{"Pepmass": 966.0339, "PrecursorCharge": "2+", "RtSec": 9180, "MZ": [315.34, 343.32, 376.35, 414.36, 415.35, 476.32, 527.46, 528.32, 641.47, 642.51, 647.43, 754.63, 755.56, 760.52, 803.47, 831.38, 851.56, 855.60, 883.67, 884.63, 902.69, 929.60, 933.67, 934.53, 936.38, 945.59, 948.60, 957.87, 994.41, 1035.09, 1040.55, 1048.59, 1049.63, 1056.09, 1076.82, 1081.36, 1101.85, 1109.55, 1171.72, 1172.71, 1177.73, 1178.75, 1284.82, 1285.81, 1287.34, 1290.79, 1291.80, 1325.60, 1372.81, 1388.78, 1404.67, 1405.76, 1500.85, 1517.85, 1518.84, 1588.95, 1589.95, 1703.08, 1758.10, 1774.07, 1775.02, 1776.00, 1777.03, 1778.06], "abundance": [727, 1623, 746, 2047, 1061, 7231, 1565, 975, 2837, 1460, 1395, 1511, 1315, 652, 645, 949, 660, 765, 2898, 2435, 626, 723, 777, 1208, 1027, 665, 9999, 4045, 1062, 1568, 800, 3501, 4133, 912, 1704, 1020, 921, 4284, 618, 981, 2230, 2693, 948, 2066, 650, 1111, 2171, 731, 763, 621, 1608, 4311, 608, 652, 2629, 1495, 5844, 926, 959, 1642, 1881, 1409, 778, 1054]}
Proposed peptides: {"[TMT6plex]-IALNLEGC[Carbamidomethyl]ALSQGSLR": "99%"}
Chemical formula: C79[13C]4H144N23[15N]O26S | Theoretical neutral mass: 1930.0509 Da | Share of listed intensity explained: 27% | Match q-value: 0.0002 | Organism: Homo sapiens | Order taken from the database: G7-A9, S11-R16
Fragment ions:
* 315.34 = a1
* 343.32 = b1
* 414.36 = b2
* 527.46 = b3
* 641.47 = b4
* 642.51 = b4 iso1
* 647.43 = y6
* 754.63 = b5
* 760.52 = y7
* 855.60 = a6
* 883.67 = b6
* 1048.59 = y10
* 1171.72 = b9
* 1177.73 = y11
* 1284.82 = b10
* 1290.79 = y12
* 1404.67 = y13
* 1500.85 = y14-NH3
* 1517.85 = y14
* 1588.95 = y15

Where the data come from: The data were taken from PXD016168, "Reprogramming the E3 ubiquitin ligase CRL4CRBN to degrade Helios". Sample source (organism): Homo sapiens. Conditions of this sample: run type: fraction series; strain: Jurkat; material: cells; health: T-cell acute lymphoblastic leukemia cell line; time: 4 hours; tmt channels: vehicle (DMSO) x3, ALV1 1 µM, ALV2 1 µM; fraction: 18. The proteins were cleaved with trypsin. The fragmentation method was CID, and the measurements were made on Orbitrap Fusion Lumos. Fragments were measured at unit resolution, so match them within 0.5 m/z.